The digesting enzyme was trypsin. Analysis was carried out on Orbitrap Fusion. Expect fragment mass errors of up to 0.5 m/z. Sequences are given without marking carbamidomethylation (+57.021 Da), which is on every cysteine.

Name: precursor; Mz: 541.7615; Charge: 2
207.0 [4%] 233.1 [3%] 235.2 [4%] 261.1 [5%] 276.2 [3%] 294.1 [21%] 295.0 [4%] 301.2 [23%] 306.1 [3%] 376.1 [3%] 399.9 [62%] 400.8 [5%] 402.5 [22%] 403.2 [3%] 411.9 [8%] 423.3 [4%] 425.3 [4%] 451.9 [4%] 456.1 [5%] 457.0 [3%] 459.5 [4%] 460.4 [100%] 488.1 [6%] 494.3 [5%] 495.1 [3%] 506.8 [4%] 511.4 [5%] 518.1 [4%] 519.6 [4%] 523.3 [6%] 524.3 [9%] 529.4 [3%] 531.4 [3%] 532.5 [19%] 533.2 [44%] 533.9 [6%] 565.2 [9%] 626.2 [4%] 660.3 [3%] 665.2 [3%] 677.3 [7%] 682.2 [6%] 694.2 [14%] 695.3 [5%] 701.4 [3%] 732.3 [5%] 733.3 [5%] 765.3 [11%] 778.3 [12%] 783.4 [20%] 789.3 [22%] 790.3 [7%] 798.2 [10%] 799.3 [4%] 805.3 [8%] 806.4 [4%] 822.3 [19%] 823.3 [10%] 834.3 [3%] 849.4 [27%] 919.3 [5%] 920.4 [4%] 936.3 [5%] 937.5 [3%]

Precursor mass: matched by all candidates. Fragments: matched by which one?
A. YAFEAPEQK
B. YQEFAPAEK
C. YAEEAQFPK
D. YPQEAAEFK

Result: D, YPQEAAEFK. Matches (b and y ions) = 6 for A, 4 for B, 5 for C and 14 for D.

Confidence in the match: 0.99
Annotation: 460.4 y8++, 789.3 b7, 294.1 y2, 822.3 y7, 532.5 p-H2O++, 694.2 y6, 823.3 y7 13C, 565.2 y5, 805.3 y7-NH3, 790.3 b7 13C, 677.3 y6-NH3, 494.3 y4, 261.1 b2, 936.3 b8, 695.3 y6 13C, 423.3 y3, 806.4 y7-NH3 13C, 518.1 b4, 233.1 a2, 660.3 b6, 937.5 b8 13C